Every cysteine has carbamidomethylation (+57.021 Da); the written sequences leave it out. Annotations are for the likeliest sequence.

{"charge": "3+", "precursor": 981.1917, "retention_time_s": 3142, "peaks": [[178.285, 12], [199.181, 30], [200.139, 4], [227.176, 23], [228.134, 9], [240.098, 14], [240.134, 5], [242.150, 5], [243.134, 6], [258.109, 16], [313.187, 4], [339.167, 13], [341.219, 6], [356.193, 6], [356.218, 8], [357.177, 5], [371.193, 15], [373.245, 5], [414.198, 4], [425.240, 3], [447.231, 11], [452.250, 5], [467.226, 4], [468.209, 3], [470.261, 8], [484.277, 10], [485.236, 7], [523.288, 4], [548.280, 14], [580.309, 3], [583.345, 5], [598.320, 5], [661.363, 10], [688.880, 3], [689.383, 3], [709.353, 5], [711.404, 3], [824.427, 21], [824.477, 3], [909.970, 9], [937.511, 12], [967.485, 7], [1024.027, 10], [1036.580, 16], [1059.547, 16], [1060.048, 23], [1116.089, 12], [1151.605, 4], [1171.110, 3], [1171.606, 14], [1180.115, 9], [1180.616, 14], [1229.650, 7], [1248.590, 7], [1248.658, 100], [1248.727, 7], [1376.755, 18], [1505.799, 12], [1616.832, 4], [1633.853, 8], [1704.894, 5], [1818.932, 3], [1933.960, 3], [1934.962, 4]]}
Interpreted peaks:
- 447.231: y5
- 548.280: y6
- 661.363: y7
- 824.427: y8
- 937.511: y9
- 1036.580: y10
- 1151.605: y11
- 1248.658: y12
- 1376.755: y13
- 688.880: y13++
- 1505.799: y14
- 1633.853: y15
- 1704.894: y16
- 1818.932: y17
- 909.970: y17++
- 1933.960: y18
- 967.485: y18++
- 1024.027: y19++
- 1059.547: y20++
- 1116.089: y21++
- 1180.115: y22++
- 1229.650: y23++
- 227.176: b2
- 356.218: b3
- 484.277: b4
- 583.345: b5
- 711.404: b6
- 1616.832: y15-NH3
- 1171.110: y22-H2O++
- 1171.606: y22-NH3++
- 199.181: a2
- 200.139: int(QV-CO)
- 228.134: int(QV)
- 240.098: int(EQ-H2O)
- 242.150: int(QL)
- 243.134: int(LE)
- 258.109: int(EQ)
- 313.187: int(QLA)
- 339.167: int(EQV-H2O)
- 341.219: int(VQL)
- 356.193: int(QVQ)
- 357.177: int(EQV)
- 371.193: int(LEQ)
- 414.198: int(ALDN)
- 425.240: int(PDVI)
- 470.261: int(LEQV)
- 485.236: int(EQVQ)
- 689.383: y13++ M+1
- 1060.048: y20++ M+1
- 1180.616: y22++ M+1
- 1934.962: y18 M+1
Shortlist:
1. ILEQVQLALDNAQEKPDVIYLTGGSAR: 0.99
Modifications: none; Elemental formula: C129H213N35O43; Calculated monoisotopic mass: 2940.5557 Da; Precursor mass error: -0.8 ppm; Intensity explained: 90%; Bond coverage: 21 of 26; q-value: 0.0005; Protein's organism: Escherichia coli; Stretches of unproven order: G23-R27

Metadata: Sample species: Escherichia coli. Experimental condition: run type: fraction series; strain: K12; material: affinity pull-down eluate from cell lysate; genotype: SPA-tagged yacL; treatment: anti-FLAG pull-down, bait YacL; extract: sulfo-SDA crosslinked tryptic peptides, peptide size exclusion fraction; fraction: SEC fraction 06. The digest was prepared with trypsin. The instrument used was Orbitrap Fusion Lumos.